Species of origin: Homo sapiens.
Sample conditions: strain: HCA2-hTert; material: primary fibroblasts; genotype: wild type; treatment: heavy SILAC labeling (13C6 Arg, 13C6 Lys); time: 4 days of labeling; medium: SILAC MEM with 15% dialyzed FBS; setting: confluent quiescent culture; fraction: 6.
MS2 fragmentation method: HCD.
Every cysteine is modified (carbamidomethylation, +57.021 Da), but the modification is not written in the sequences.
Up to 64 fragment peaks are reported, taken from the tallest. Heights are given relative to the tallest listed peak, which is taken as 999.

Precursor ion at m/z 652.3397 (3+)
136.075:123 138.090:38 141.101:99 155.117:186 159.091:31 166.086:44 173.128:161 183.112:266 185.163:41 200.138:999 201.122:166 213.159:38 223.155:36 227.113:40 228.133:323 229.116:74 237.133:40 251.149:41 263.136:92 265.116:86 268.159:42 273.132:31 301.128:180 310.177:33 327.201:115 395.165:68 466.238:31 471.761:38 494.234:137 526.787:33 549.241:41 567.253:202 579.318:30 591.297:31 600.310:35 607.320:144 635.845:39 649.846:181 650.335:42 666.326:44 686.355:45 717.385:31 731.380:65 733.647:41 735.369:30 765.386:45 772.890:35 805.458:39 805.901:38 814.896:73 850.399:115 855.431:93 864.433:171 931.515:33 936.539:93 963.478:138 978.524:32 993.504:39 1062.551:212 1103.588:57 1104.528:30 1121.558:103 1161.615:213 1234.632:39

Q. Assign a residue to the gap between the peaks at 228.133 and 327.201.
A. Spacing 99.068 -> valine (V), residue mass 99.068.

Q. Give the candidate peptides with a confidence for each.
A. NLVEQHIQDIVVHYTF
Confidence: 0.99

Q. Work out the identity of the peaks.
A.
y(1) +F	166.086
y(4) +HYT	567.253
y(5) +V	666.326
y(6) +V	765.386
y(8) +DI	993.504
y(9) +Q	1121.558
y(10) +I	1234.632
y(11)++ +H	686.355
y(13)++ +EQ	814.896
y(14)++ +V	864.433
b(2) +NL	228.133
b(3) +V	327.201
y(4)-H2O	549.241
y(9)-NH3	1104.528
y(13)-H2O++	805.901
y(14)-H2O++	855.431
b(3)-NH3	310.177
a(2)	200.138
internal-LV-CO	185.163
internal-VE-CO	201.122
internal-LV	213.159
internal-HI-CO	223.155
internal-VE	229.116
internal-VH	237.133
internal-HI	251.149
internal-YT	265.116
internal-HY-CO	273.132
internal-HY	301.128
internal-EQH	395.165
internal-VEQH	494.234
Imm-Y	136.075

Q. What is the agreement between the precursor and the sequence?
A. From the calculated m/z, 652.3389, an error of +1.2 ppm follows.

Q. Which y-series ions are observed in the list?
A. y1, y4, y5, y6, y8, y9, y10, y11, y13 and y14.

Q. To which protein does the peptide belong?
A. Dolichyl-diphosphooligosaccharide--protein glycosyltransferase subunit 1 (RPN1, P04843), residues 415 to 430.